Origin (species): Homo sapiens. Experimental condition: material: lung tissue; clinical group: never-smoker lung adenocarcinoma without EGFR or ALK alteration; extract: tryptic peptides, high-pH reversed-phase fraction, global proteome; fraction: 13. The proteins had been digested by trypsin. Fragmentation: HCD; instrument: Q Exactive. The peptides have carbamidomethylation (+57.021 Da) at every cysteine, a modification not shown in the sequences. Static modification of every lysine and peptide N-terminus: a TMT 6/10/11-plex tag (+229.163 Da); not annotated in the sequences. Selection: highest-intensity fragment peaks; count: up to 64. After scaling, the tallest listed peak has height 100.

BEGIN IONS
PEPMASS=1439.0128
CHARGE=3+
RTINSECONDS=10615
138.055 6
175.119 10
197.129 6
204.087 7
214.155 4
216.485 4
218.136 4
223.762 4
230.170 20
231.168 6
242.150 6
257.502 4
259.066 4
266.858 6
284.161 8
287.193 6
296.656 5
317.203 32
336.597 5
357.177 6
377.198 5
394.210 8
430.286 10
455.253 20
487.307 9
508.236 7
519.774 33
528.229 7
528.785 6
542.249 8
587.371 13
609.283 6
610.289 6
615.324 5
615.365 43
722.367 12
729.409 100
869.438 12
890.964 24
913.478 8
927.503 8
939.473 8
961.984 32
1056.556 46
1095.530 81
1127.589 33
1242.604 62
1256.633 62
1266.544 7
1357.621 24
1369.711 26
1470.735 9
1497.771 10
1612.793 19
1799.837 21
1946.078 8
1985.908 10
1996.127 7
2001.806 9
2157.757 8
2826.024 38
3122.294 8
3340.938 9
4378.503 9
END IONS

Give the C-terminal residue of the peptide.
R (arginine).

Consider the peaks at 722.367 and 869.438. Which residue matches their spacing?
The residue matching the gap of 147.071 is phenylalanine (F), residue mass 147.068.

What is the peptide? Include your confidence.
#1 SLGQNPTEAELQDM(+15.99)INEVDADGNGTIDFPEFLTMMAR - 99%

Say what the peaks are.
175.119 is y1, 214.155 is int LQ-28, 230.170 is whole tag, 242.150 is int LQ, 317.203 is b1, 357.177 is int LQD, 377.198 is y3, 430.286 is b2, 487.307 is b3, 508.236 is y4, 528.229 is int PTEAE, 587.371 is a4, 609.283 is y5, 615.365 is b4, 722.367 is y6, 729.409 is b5, 869.438 is y7, 927.503 is b7, 1056.556 is b8, 1095.530 is y9, 1127.589 is b9, 1242.604 is y10, 1256.633 is b10, 1357.621 is y11, 1369.711 is b11, 1497.771 is b12, 1612.793 is b13, 1799.837 is y16, 1985.908 is y18